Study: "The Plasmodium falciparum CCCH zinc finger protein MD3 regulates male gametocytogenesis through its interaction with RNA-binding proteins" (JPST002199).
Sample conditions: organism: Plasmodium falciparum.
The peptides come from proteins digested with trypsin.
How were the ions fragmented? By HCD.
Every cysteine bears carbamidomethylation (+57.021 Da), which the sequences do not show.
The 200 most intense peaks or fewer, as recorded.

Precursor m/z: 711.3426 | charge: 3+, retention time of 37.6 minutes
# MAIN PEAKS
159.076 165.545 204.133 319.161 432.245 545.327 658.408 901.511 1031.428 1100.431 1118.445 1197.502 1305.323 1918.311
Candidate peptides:
* DATNEHAYESLNELILDGK, 0.90
Modifications: none
Formula: C91H142N24O35
Intensity explained: 75%
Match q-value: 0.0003
Stretches of unproven order: D1-S10, N12-E13, G18-K19
Assigned peaks:
204.133  y2
319.161  y3
432.245  y4
545.327  y5
658.408  y6
901.511  y8
1118.445  b10
1100.431  b10-H2O
159.076  a2